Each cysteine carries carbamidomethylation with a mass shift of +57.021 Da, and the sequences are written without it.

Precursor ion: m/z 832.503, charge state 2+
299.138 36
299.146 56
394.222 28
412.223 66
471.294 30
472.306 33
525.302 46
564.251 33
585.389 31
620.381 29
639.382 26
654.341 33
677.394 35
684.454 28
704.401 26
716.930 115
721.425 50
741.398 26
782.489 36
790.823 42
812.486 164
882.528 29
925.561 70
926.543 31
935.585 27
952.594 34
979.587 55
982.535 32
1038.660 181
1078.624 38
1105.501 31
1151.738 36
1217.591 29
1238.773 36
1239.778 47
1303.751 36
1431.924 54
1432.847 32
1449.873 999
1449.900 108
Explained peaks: 1449.87 is y13 | 1038.66 is y9 | 812.49 is y7 | 716.93 is y13-NH3++ | 925.56 is y8 | 412.22 is internal IPNS | 721.43 is b7-H2O | 1239.78 is y11 13C | 525.30 is internal PNSLI | 1151.74 is y10 | 1238.77 is y11 | 1432.85 is y13-NH3 | 471.29 is y4
Leading candidate: TIPNSLIIEVLNPIK - 0.99
PTMs: none | Elemental formula: C77H134N18O22 | Bonds covered: 7 of 14 | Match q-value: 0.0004

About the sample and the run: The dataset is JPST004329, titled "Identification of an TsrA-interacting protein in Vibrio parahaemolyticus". Sample conditions: organism: Vibrio parahaemolyticus; strain: RIMD2210633. Proteolysis: trypsin.